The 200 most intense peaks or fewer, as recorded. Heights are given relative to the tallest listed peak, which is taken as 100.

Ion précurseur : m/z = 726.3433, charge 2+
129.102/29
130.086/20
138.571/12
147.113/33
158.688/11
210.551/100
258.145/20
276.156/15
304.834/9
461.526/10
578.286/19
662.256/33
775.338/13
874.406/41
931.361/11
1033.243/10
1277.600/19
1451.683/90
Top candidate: GMSRDDLVSTNEK
How sure: 0.90
Not ruled out: nothing close
PTMs: none
Share of listed intensity explained: 59%
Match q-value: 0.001
Protein: Malate dehydrogenase (mdh, P49814)
Protein positions: 90-102
Species: Bacillus subtilis
Specificity: one end was not made by the enzyme
Residues whose order the peaks leave open: G1-D6, S9-N11
Annotated peaks: 147.11 = y1; 276.16 = y2; 662.26 = b6; 775.34 = b7; 874.41 = b8; 129.10 = y1-H2O; 130.09 = y1-NH3; 258.15 = y2-H2O; 1451.68 = prec

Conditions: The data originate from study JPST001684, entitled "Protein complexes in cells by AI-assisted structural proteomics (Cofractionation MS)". The sample analysed here came from Bacillus subtilis subsp. subtilis str. 168. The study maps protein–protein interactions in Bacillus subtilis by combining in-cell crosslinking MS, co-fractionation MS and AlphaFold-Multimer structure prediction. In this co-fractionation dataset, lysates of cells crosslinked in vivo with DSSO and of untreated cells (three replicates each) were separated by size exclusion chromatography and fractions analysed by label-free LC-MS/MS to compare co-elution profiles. Recorded for this sample: strain: 168. Cleaved with trypsin. Source instrument: Q Exactive.